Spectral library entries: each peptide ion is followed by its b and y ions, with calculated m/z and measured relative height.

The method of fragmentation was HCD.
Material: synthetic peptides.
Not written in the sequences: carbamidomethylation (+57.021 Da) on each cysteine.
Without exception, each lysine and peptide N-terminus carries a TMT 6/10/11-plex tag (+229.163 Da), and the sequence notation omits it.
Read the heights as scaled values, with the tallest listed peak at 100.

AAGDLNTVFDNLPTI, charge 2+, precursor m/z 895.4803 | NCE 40
132.102 2 y_1
233.150 42 y_2
301.207 18 b_1
330.202 59 y_3
372.244 15 b_2
429.266 8 b_3
443.286 1 y_4
544.293 100 b_4
657.377 47 b_5
771.420 62 b_6
872.468 52 b_7
971.536 22 b_8
1118.604 5 b_9
1233.631 14 b_10
1347.674 6 b_11

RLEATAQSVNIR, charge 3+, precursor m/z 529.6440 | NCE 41
175.119 100 y_1
193.639 26 b_1 2+
250.181 4 b_2 2+
251.161 1 y_4 2+
288.203 16 y_2
314.703 65 b_3 2+
350.221 13 b_4 2+
386.271 6 b_1
400.745 37 b_5 2+
402.246 36 y_3
436.264 32 b_6 2+
499.355 2 b_2
500.293 72 b_7 2+
501.314 38 y_4
543.809 71 b_8 2+
588.346 96 y_5
593.343 15 b_9 2+
628.398 10 b_3
650.365 29 b_10 2+
706.907 7 b_11 2+
716.405 63 y_6
787.442 33 y_7
800.483 8 b_5
871.520 10 b_6
888.490 11 y_8
959.527 9 y_9
999.578 3 b_7
1086.610 5 b_8
1088.569 3 y_10
1201.654 3 y_11
1299.722 1 b_10

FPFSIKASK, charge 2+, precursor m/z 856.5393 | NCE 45
376.276 30 y_1
377.239 100 b_1
446.305 3 y_4 2+
463.308 30 y_2
474.291 10 b_2
502.847 3 y_5 2+
534.345 37 y_3
546.363 5 y_6 2+
589.871 2 b_6 2+
619.897 1 y_7 2+
621.360 18 b_3
668.424 9 y_8 2+
708.392 35 b_4
821.476 10 b_5
891.603 26 y_4
1004.687 7 y_5
1091.719 13 y_6
1178.734 22 b_6
1238.787 2 y_7
1249.771 2 b_7
1335.840 20 y_8